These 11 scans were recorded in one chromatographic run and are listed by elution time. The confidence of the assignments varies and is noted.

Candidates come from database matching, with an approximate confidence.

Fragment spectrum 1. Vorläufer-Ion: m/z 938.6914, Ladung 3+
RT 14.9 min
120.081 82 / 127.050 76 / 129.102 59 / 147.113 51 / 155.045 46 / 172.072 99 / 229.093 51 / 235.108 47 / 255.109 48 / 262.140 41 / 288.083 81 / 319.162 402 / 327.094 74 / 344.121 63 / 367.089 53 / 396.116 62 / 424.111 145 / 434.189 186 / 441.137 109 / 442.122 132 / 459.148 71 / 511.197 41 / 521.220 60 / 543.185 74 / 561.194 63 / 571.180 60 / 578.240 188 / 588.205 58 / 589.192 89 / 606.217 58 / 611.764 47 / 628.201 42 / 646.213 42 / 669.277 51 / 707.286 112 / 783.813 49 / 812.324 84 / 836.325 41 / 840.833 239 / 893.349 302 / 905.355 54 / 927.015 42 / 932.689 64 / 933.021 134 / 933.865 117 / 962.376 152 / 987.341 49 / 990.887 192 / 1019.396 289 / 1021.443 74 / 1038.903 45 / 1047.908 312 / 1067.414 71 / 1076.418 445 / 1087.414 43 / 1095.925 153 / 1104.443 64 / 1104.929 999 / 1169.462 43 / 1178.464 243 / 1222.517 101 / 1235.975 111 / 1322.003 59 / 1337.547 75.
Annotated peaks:
147.113	y1 +K
262.140	y2 +D
319.162	y3 +G
434.189	y4 +N[Deamidated]
521.220	y5 +S
578.240	y6 +G
707.286	y7 +E
836.325	y8 +E
893.349	y9 +G
1021.443	y10 +K
1222.517	y12 +SN
611.764	y12++
1337.547	y13 +D
669.277	y13++
783.813	y16++ +GGD
812.324	y17++ +G
840.833	y18++ +G
905.355	y19++ +E
933.865	y20++ +G
962.376	y21++ +G
990.887	y22++ +G
1019.396	y23++ +G
1047.908	y24++ +G
1076.418	y25++ +G
1104.929	y26++ +G
1178.464	y27++ +F
1235.975	y28++ +D
1322.003	y30++ +GD
172.072	b2 +GN
229.093	b3 +G
344.121	b4 +D
459.148	b5 +D
606.217	b6 +F
129.102	y1-H2O
1038.903	y24-H2O++
1067.414	y25-H2O++
1095.925	y26-H2O++
1169.462	y27-H2O++
155.045	b2-NH3
327.094	b4-NH3
441.137	b5-H2O
442.122	b5-NH3
588.205	b6-H2O
589.192	b6-NH3
646.213	b7-NH3
932.689	p-H2O+++
933.021	p-NH3+++
288.083	GDD internal
120.081	Imm-F
Top hit: GNGDDFGGGGGGGEGGGGDDSNKGEEGSN[Deamidated]GDK (99%)
Theoretical neutral mass: 2813.0517 Da | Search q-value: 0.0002 | Species: Pisum sativum | Residues whose order the peaks leave open: G1-N2, G17-D19, S21-N22

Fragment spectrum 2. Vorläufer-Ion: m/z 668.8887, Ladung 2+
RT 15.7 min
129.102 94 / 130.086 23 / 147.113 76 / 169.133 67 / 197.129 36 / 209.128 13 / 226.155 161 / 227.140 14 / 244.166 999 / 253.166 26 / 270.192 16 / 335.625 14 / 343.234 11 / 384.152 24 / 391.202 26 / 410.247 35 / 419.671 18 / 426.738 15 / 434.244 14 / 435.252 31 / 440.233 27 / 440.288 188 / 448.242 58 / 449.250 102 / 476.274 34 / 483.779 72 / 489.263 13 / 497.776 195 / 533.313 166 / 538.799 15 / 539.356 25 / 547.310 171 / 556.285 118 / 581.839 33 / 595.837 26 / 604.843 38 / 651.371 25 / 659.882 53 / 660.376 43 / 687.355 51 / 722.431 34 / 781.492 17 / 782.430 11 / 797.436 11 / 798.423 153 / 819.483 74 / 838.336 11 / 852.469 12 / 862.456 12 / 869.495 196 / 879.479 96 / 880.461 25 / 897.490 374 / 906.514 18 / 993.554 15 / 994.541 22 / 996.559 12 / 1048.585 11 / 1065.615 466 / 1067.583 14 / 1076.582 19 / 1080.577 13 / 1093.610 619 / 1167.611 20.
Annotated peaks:
147.113	y1 +K
244.166	y2 +P
343.234	y3 +V
440.288	y4 +P
539.356	y5 +V
781.492	y7 +NK
1067.583	y10 +GNN[Deamidated]
270.192	b2 +LR
556.285	b5 +GNN[Deamidated]
798.423	b7 +NK
897.490	b8 +V
449.250	b8++
994.541	b9 +P
497.776	b9++
1093.610	b10 +V
547.310	b10++
595.837	b11++ +P
129.102	y1-H2O
130.086	y1-NH3
226.155	y2-H2O
227.140	y2-NH3
253.166	b2-NH3
391.202	b7-NH3++
879.479	b8-H2O
880.461	b8-NH3
489.263	b9-NH3++
1076.582	b10-NH3
538.799	b10-NH3++
869.495	a8
1065.615	a10
659.882	p-H2O++
660.376	p-NH3++
169.133	VP-CO internal
197.129	VP internal
Top hit: LRGNN[Deamidated]NKVPVPK (85%); alternatively LRGN[Deamidated]NNKVPVPK (15%)
The fragments leave the site open.
Theoretical neutral mass: 1335.7623 Da | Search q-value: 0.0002 | Species: Pisum sativum | Residues whose order the peaks leave open: L1-R2, G3-N5, N6-K7

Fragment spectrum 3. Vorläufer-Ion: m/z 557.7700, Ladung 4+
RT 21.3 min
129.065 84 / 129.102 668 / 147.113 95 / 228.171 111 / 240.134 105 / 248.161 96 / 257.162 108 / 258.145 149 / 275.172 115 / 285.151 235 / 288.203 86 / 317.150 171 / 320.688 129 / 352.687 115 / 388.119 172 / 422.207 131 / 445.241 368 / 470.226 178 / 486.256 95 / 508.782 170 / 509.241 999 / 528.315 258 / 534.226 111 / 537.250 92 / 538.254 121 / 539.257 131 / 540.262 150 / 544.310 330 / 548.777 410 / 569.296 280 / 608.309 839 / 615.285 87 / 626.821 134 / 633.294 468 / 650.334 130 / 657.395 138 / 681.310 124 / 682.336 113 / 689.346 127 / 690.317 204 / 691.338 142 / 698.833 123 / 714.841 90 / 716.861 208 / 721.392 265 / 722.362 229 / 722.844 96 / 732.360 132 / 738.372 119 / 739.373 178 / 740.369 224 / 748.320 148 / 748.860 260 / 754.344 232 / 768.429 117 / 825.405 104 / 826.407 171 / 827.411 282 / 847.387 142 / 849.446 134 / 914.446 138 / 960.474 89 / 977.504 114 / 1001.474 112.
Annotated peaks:
147.113	y1 +K
275.172	y2 +Q
422.207	y3 +M[Oxidation]
509.241	y4 +S
608.309	y5 +V
721.392	y6 +L
849.446	y7 +Q
977.504	y8 +Q
228.171	b2 +VK
486.256	b4 +EE
690.317	b11++
754.344	b12++ +Q
129.102	y1-H2O
257.162	y2-H2O
258.145	y2-NH3
445.241	y4-CH4SO
544.310	y5-CH4SO
657.395	y6-CH4SO
352.687	y6-NH3++
960.474	y8-NH3
681.310	b11-H2O++
Top hit: VKEEM[Dioxidation]VDEMKQQLVSM[Oxidation]QK (50%); alternatively VKEEMVDEM[Dioxidation]KQQLVSM[Oxidation]QK (30%)
The fragments leave the site open.
Species: Pisum sativum

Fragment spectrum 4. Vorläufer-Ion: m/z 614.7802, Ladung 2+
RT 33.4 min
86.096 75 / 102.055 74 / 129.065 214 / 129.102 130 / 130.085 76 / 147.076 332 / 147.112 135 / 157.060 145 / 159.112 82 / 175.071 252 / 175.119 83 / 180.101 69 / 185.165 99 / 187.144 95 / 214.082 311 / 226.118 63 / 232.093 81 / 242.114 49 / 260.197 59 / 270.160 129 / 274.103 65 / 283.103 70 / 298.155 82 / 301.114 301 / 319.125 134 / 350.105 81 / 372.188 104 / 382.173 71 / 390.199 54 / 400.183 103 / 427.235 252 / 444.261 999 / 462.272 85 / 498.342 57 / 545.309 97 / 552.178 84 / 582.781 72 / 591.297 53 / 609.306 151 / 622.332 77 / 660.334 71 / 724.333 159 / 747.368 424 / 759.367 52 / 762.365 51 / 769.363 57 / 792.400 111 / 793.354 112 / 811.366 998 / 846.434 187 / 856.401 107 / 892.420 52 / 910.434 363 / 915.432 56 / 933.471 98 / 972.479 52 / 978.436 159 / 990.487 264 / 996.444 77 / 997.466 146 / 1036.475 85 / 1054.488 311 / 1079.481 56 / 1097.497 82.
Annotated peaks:
147.112	y1 +K
260.197	y2 +I
462.272	y3 +W[Oxidation]
609.306	y4 +M[Oxidation]
724.333	y5 +D
811.366	y6 +S
910.434	y7 +V
997.466	y8 +S
1054.488	y9 +G
175.071	b2 +SS
232.093	b3 +G
319.125	b4 +S
129.102	y1-H2O
130.085	y1-NH3
444.261	y3-H2O
545.309	y4-CH4SO
591.297	y4-H2O
660.334	y5-CH4SO
747.368	y6-CH4SO
793.354	y6-H2O
846.434	y7-CH4SO
892.420	y7-H2O
933.471	y8-CH4SO
990.487	y9-CH4SO
1036.475	y9-H2O
157.060	b2-H2O
214.082	b3-H2O
301.114	b4-H2O
400.183	b5-H2O
147.076	a2
582.781	p-CH4SO++
350.105	SDM[Oxidation] internal
552.178	SDM[Oxidation]W[Oxidation] internal
86.096	Imm-L/I
Top hit: SSGSVSDM[Oxidation]W[Oxidation]IK (90%)
Theoretical neutral mass: 1227.5442 Da | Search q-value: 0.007 | Species: Pisum sativum | Residues whose order the peaks leave open: none

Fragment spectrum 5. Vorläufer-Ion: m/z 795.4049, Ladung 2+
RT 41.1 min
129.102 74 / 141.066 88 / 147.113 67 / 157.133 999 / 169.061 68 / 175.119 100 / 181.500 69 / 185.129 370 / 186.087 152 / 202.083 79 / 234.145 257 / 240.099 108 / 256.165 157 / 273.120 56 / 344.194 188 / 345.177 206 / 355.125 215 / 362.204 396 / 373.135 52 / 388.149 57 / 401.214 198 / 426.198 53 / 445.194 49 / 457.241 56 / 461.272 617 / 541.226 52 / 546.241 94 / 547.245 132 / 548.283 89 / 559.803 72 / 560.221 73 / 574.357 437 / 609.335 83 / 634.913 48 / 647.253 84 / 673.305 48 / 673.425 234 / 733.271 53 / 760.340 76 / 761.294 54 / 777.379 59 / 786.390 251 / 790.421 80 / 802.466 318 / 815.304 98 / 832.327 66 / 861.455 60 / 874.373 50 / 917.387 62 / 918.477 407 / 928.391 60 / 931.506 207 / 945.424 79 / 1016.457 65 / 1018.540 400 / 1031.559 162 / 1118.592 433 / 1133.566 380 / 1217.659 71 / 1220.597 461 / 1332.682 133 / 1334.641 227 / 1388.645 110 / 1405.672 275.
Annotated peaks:
147.113	y1 +K
234.145	y2 +S
362.204	y3 +Q
461.272	y4 +V
574.357	y5 +I
673.425	y6 +V
802.466	y7 +E
931.506	y8 +E
1018.540	y9 +S
1133.566	y10 +D
1220.597	y11 +S
1334.641	y12 +N
1405.672	y13 +A
185.129	b2 +AI
256.165	b3 +A
457.241	b5 +NS
917.387	b9
1016.457	b10 +V
129.102	y1-H2O
344.194	y3-H2O
345.177	y3-NH3
1388.645	y13-NH3
157.133	a2
186.087	AN internal
202.083	NS internal
273.120	ANS internal
388.149	ANSD internal
445.194	SEEV internal
Top hit: AIANSDSEEVIVQSK (99%)
Theoretical neutral mass: 1588.7944 Da | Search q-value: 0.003 | Species: Pisum sativum | Residues whose order the peaks leave open: A1-I2

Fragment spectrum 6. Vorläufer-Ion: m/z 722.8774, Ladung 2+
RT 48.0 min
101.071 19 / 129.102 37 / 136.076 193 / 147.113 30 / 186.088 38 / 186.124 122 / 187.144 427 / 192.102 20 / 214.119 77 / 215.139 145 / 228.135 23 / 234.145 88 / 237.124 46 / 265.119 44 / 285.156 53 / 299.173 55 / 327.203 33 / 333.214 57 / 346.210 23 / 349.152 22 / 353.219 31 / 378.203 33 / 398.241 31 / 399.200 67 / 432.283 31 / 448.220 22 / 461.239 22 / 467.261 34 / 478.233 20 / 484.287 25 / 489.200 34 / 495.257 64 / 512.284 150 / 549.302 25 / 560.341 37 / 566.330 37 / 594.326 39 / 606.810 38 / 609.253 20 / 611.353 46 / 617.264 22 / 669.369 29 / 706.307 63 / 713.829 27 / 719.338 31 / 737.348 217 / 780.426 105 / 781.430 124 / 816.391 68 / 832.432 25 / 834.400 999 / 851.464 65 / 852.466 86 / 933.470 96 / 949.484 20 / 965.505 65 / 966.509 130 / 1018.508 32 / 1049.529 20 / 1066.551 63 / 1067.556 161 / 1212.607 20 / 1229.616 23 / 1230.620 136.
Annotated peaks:
147.113	y1 +K
346.210	y3 +QA
461.239	y4 +D
737.348	y6 +P[Oxidation]Y
834.400	y7 +P
933.470	y8 +V
214.119	b2 +NV
285.156	b3 +A
399.200	b4 +N
512.284	b5 +L
611.353	b6 +V
129.102	y1-H2O
719.338	y6-H2O
816.391	y7-H2O
495.257	b5-NH3
594.326	b6-NH3
966.509	b9-H2O
186.124	a2
484.287	a5
186.088	AN internal
228.135	NL internal
299.173	ANL internal
327.203	NLV internal
398.241	VANL internal
489.200	PP[Oxidation]YD internal
101.071	Imm-Q
136.076	Imm-Y
Top hit: NVANLVPP[Oxidation]YDQAK (70%)

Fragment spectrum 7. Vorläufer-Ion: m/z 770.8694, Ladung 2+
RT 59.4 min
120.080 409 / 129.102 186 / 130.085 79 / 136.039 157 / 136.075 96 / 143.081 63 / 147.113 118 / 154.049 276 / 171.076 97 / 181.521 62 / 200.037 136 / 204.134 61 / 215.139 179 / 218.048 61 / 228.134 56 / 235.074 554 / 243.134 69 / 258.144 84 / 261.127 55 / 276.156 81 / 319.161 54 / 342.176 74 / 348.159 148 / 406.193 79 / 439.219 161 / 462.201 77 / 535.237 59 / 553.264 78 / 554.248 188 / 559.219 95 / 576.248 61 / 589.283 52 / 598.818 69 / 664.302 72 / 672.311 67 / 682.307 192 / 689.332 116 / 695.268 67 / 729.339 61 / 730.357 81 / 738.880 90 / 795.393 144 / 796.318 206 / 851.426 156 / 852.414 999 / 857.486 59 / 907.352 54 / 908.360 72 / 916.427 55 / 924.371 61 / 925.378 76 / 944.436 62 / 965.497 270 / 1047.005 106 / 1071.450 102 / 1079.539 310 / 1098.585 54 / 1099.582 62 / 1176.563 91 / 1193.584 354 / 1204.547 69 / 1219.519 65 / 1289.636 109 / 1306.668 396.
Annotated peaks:
147.113	y1 +K
276.156	y2 +E
439.219	y3 +Y
554.248	y4 +N[Deamidated]
682.307	y5 +Q
795.393	y6 +L
852.414	y7 +G
965.497	y8 +L
1079.539	y9 +N
1193.584	y10 +N
1306.668	y11 +L
235.074	b2 +SM[Oxidation]
348.159	b3 +L
462.201	b4 +N
576.248	b5 +N
689.332	b6 +L
129.102	y1-H2O
130.085	y1-NH3
258.144	y2-H2O
664.302	y5-H2O
1176.563	y10-NH3
1289.636	y11-NH3
171.076	b2-CH4SO
559.219	b5-NH3
672.311	b6-NH3
228.134	LN internal
261.127	M[Oxidation]L internal
342.176	LNN internal
136.075	Imm-Y
Top hit: SM[Oxidation]LNNLGLQN[Deamidated]YEK (80%); alternatively SM[Oxidation]LNNLGLQ[Deamidated]NYEK (15%)
The fragments leave the site open.
Species: Pisum sativum

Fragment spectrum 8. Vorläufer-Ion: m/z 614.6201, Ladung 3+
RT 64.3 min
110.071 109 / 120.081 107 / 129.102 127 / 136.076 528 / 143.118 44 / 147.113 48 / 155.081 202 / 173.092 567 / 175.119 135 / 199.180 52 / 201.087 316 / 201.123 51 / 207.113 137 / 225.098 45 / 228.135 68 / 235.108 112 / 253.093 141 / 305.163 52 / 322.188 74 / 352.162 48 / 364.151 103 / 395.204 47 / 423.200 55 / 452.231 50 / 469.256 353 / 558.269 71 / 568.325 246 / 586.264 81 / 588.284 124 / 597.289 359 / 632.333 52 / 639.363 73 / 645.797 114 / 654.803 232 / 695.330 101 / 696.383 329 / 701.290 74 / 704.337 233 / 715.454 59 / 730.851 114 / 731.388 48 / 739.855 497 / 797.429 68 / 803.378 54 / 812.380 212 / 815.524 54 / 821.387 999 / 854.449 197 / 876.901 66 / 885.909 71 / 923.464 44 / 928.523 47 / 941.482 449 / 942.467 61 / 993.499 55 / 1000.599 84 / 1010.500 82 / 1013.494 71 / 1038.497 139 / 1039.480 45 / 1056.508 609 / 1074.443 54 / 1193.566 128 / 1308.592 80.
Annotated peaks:
175.119	y1 +R
322.188	y2 +F
469.256	y3 +F
568.325	y4 +V
639.363	y5 +A
696.383	y6 +G
797.429	y7 +T
854.449	y8 +G
941.482	y9 +S
1056.508	y10 +N[Deamidated]
1193.566	y11 +H
597.289	y11++
1308.592	y12 +D
654.803	y12++
704.337	y13++ +V
739.855	y14++ +A
821.387	y15++ +Y
885.909	y16++ +E
201.087	b2 +AE
364.151	b3 +Y
305.163	y2-NH3
452.231	y3-NH3
1038.497	y10-H2O
1039.480	y10-NH3
588.284	y11-H2O++
645.797	y12-H2O++
695.330	y13-H2O++
730.851	y14-H2O++
812.380	y15-H2O++
876.901	y16-H2O++
173.092	a2
207.113	YA-CO internal
225.098	DH-CO internal
228.135	GAV internal
235.108	YA internal
253.093	DH internal
352.162	VDH internal
423.200	AVDH internal
110.071	Imm-H
120.081	Imm-F
136.076	Imm-Y
Top hit: AEYAVDHN[Deamidated]SGTGAVFFR (98%)
Theoretical neutral mass: 1840.8380 Da | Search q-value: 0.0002 | Residues whose order the peaks leave open: none

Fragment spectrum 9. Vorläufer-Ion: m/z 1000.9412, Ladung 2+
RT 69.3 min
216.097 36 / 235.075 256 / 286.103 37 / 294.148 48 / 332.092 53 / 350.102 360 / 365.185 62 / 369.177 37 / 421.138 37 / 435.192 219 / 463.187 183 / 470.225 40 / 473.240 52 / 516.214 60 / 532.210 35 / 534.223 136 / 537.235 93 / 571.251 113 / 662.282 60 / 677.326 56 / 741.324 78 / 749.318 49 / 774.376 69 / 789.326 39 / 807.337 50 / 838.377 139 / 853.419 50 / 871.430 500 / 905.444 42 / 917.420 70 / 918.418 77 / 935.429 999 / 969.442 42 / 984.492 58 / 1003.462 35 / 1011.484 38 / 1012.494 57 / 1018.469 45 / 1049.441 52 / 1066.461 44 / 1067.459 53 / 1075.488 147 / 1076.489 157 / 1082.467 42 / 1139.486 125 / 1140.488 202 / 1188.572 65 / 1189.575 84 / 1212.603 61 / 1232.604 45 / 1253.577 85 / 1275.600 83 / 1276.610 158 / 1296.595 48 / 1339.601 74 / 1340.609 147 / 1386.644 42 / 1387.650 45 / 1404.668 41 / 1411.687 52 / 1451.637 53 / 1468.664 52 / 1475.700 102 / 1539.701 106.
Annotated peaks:
294.148	y2 +M[Oxidation]K
365.185	y3 +A
537.235	y5 +GD
741.324	y7 +GF
838.377	y8 +P
1066.461	b10
463.187	y4-NH3
677.326	y7-CH4SO
774.376	y8-CH4SO
871.430	y9-CH4SO
532.210	b5-H2O
571.251	PPGFGD internal
1067.459	b10 13C
Top hit: M[Dioxidation]SDIAQSLGMPPGFGDAM[Oxidation]K (25%); alternatively MSDIAQSLGM[Dioxidation]PPGFGDAM[Oxidation]K (10%)
The fragments leave the site open.

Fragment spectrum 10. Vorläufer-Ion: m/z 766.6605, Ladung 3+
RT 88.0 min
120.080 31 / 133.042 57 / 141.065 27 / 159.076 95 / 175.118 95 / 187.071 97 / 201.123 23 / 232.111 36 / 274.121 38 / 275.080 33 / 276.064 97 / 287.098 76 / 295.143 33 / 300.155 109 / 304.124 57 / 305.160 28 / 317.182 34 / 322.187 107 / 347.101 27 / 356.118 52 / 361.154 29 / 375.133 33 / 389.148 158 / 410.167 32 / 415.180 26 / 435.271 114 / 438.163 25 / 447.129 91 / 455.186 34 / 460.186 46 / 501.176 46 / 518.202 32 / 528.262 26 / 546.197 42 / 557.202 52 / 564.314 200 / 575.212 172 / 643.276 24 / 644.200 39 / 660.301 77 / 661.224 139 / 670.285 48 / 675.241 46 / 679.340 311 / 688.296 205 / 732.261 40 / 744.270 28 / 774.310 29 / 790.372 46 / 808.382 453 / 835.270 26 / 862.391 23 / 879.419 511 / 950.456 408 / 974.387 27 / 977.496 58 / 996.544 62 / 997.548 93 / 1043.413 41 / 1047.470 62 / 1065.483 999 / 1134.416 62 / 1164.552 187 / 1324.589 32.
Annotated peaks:
175.118	y1 +R
322.187	y2 +F
435.271	y3 +L
564.314	y4 +E
679.340	y5 +D
808.382	y6 +E
879.419	y7 +A
950.456	y8 +A
1065.483	y9 +D
1164.552	y10 +V
1324.589	y11 +C[Carbamidomethyl]
187.071	b2 +GE
300.155	b3 +I
460.186	b4 +C[Carbamidomethyl]
575.212	b5 +D
688.296	b6 +I
974.387	b9 +N[Deamidated]GN
1134.416	b10 +C[Carbamidomethyl]
305.160	y2-NH3
790.372	y6-H2O
1047.470	y9-H2O
557.202	b5-H2O
670.285	b6-H2O
159.076	a2
660.301	a6
274.121	IC[Carbamidomethyl] internal
275.080	NC[Carbamidomethyl] internal
276.064	C[Carbamidomethyl]D internal
287.098	N[Deamidated]GN internal
375.133	C[Carbamidomethyl]VD internal
389.148	IC[Carbamidomethyl]D internal
447.129	N[Deamidated]GNC[Carbamidomethyl] internal
120.080	Imm-F
133.042	Imm-C(cam)
Top hit: GEIC[Carbamidomethyl]DIN[Deamidated]GNC[Carbamidomethyl]VDAAEDELFR (80%); alternatively GEIC[Carbamidomethyl]DINGN[Deamidated]C[Carbamidomethyl]VDAAEDELFR (15%)
The fragments leave the site open.

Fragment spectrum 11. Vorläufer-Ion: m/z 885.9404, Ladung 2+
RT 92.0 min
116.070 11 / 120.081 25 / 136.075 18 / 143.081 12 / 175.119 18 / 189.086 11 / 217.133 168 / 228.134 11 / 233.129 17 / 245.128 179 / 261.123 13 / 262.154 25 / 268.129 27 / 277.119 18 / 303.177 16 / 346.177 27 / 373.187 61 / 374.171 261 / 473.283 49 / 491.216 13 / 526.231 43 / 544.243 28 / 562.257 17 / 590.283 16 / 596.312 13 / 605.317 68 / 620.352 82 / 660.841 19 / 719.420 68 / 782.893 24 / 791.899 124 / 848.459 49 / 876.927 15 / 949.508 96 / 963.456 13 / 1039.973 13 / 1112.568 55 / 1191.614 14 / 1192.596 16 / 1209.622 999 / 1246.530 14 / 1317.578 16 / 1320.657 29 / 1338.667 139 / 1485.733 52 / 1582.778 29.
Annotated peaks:
175.119	y1 +R
303.177	y2 +Q
473.283	y4 +GL
620.352	y5 +F
719.420	y6 +V
848.459	y7 +E
949.508	y8 +T
1112.568	y9 +Y
1209.622	y10 +P
605.317	y10++
1338.667	y11 +Q[Deamidated]
1485.733	y12 +F
1582.778	y13 +P
791.899	y13++
189.086	b2 +ST
562.257	b5 +PFQ[Deamidated]
1191.614	y10-H2O
1192.596	y10-NH3
596.312	y10-H2O++
1320.657	y11-H2O
660.841	y11-H2O++
782.893	y13-H2O++
268.129	b3-H2O
544.243	b5-H2O
876.927	p-H2O++
217.133	PF-CO internal
233.129	PY-CO internal
245.128	PF internal
261.123	PY internal
277.119	FQ[Deamidated] internal
346.177	TPF internal
374.171	PFQ[Deamidated] internal
491.216	Q[Deamidated]PYT internal
590.283	PYTEV internal
120.081	Imm-F
136.075	Imm-Y
Top hit: STPFQ[Deamidated]PYTEVFGLQR (99%)
Theoretical neutral mass: 1769.8625 Da | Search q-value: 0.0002 | Residues whose order the peaks leave open: S1-T2, G12-L13

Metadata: organism=Lathyrus oleraceus. Recorded for this sample: material: chloroplast membrane fraction; extract: sucrose gradient membrane fraction, in-gel tryptic digest. Enzymatic digestion was performed using trypsin. What were the spectra measured on? Orbitrap Eclipse.